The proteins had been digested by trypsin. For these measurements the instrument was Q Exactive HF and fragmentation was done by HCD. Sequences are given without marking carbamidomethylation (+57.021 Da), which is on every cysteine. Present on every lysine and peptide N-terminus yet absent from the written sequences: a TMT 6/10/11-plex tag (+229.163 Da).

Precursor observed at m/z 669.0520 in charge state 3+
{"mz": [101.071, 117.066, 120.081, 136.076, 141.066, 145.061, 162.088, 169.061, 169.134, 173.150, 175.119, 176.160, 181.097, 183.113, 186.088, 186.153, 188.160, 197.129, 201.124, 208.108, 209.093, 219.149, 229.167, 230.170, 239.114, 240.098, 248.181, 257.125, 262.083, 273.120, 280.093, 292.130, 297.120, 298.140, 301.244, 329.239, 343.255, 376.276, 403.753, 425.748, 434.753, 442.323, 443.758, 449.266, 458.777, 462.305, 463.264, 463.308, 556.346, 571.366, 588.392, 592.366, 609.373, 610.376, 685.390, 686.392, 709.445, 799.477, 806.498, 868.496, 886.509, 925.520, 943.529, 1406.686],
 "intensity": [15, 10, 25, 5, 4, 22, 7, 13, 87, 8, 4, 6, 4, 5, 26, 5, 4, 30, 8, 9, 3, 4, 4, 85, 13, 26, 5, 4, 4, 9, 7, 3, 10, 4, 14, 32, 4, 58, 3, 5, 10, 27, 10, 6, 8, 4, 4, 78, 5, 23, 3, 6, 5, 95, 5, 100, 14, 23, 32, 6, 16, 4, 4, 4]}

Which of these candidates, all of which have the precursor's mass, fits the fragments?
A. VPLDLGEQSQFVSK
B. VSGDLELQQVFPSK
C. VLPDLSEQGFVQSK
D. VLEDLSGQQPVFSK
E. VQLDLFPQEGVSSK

D, namely VLEDLSGQQPVFSK.

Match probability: 99%
Peaks accounted for: 376.276 is y1, 463.308 is y2, 610.376 is y3, 709.445 is y4, 806.498 is y5, 403.753 is y5(2+), 329.239 is b1, 442.323 is b2, 571.366 is b3, 686.392 is b4, 799.477 is b5, 886.509 is b6, 943.529 is b7, 592.366 is y3-H2O, 458.777 is y6-H2O(2+), 868.496 is b6-H2O, 925.520 is b7-H2O, 301.244 is a1, 117.066 is SG-CO internal, 145.061 is SG internal, 169.134 is PV-CO internal, 183.113 is LS-H2O internal, 186.088 is GQ internal, 197.129 is PV internal, 201.124 is LS internal, 257.125 is QQ internal, 273.120 is SGQ internal, 101.071 is imm(Q), 120.081 is imm(F), 230.170 is intact tag